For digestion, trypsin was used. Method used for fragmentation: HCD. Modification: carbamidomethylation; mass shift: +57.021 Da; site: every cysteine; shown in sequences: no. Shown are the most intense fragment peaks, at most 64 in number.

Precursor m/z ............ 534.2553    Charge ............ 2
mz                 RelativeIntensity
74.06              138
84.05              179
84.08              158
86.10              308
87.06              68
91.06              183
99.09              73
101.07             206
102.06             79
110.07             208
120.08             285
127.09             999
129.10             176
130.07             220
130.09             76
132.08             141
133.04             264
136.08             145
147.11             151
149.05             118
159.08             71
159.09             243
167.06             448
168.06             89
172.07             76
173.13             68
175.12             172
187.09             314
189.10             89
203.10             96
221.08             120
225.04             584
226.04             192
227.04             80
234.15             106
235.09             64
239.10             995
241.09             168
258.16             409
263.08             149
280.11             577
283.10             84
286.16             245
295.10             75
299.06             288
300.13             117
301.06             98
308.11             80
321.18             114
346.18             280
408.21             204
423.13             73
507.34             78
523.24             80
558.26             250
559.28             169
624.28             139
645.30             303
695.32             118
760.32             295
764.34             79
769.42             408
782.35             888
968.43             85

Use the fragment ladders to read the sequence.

At charge 2+, a precursor m/z of 534.2553 gives a neutral mass of 1066.496 Da.

y ions, from the C-terminus, starting at water plus a proton (19.018):
y1 147.11: +128.09 = K
y2 234.15: +87.04 = S
y3 321.18: +87.03 = S
y4 408.21: +87.03 = S
y5 523.24: +115.03 = D
y6 624.28: +101.04 = T
y7 695.32: +71.04 = A
y8 782.35: +87.03 = S
y9 968.43: +186.08 = W
Interval from the last y ion to the full peptide (MH+): 99.07 = V

The peptide comes out as VWSATDSSSK, calculated mass 1066.493 Da.

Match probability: 0.99
Ions assigned: imm(T) (74.06), imm(K-17) (84.08), y1-18 (129.10), y1-17 (130.09), y1 (147.11), imm(W) (159.09), y2 (234.15), a2 (258.16), b2 (286.16), y3 (321.18), y4 (408.21), y5 (523.24), y6 (624.28), y7 (695.32), y8-18 (764.34), y8 (782.35), y9 (968.43)